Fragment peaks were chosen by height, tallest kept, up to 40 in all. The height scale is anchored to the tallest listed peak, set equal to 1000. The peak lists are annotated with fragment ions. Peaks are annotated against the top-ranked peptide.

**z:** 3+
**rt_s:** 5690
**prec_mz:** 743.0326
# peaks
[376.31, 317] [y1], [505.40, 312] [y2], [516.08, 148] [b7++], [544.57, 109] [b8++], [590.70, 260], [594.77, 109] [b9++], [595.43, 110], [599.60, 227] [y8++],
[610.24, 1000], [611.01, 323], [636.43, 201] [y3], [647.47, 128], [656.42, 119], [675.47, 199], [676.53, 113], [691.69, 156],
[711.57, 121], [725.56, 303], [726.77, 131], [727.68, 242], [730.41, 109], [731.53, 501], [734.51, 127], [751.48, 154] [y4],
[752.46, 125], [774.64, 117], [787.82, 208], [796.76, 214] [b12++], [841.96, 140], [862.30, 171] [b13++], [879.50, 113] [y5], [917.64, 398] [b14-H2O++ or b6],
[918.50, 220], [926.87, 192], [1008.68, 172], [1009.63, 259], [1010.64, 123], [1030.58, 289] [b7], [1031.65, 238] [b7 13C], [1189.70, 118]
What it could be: {"[TMT6plex]-VAMEEQLGTC[Carbamidomethyl]QDMEK[TMT6plex]": "very strong, 99%"}
Modified residues: a TMT 6/10/11-plex tag on the N-terminus, carbamidomethylation on C10 and a TMT 6/10/11-plex tag on K15
Calculated mass: 2226.0736 Da
Error: +1.1 ppm
Backbone bonds with an ion: 8 of 14
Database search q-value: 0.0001
From protein: Adenomatous polyposis coli protein (APC, P25054)
Protein positions: 198-212
Stretches of unproven order: V1-L7

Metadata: The specimen is from Homo sapiens. Enzyme: trypsin. For these measurements the instrument was Orbitrap Fusion Lumos and fragmentation was done by CID. Low-resolution MS/MS; allow 0.5 m/z on fragment masses.